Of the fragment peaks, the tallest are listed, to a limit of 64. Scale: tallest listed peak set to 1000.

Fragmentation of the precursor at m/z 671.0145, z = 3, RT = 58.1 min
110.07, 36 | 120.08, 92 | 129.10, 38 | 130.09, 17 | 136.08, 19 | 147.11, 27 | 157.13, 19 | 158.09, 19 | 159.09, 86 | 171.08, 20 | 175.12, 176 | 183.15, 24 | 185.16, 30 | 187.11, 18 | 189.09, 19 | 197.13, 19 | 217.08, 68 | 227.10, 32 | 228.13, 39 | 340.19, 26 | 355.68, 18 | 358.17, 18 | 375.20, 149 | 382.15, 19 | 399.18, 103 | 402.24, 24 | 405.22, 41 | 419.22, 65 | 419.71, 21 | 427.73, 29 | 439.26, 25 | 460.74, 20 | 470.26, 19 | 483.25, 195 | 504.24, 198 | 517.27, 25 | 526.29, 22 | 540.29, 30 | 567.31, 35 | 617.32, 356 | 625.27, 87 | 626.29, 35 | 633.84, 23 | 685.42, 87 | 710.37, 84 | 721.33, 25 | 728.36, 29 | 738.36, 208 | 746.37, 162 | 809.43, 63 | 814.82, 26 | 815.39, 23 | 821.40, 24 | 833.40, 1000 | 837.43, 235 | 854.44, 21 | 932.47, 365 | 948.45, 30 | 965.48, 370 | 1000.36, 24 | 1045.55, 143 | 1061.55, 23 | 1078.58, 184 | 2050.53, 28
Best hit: FNHPEIVQLVSELEAER picked at isotope +1
Posterior probability: 90%
Mods: none | Monoisotopic mass: 2009.0218 Da | Bonds covered: 12 of 16 | Taxon: Homo sapiens | Stretches of unproven order: F1-H3, P4-E5, A15-E16
Matched peaks: y1 175.12 | y3 375.20 | y4 504.24 | y5 617.32 | y6 746.37 | y7 833.40 | y8 932.47 | y9 1045.55 | b3 399.18 | b5 625.27 | b6 738.36 | b7 837.43 | b7++ 419.22 | b8 965.48 | b8++ 483.25 | b9 1078.58 | y1-NH3 158.09 | y3-NH3 358.17 | y6-H2O 728.36 | y7-H2O 815.39 | b3-NH3 382.15 | b6-NH3 721.33 | b8-NH3 948.45 | b9-NH3 1061.55 | a7 809.43 | int. VS 187.11 | int. SE-CO 189.09 | int. SE 217.08 | int. PE 227.10 | int. VQ 228.13 | int. PEI 340.19 | int. PEIV 439.26 | int. EIVQ 470.26 | int. PEIVQ 567.31 | Imm-H 110.07 | Imm-F 120.08

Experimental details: Taxonomy: Homo sapiens. Enzyme: trypsin. Tandem mass spectra were obtained by HCD.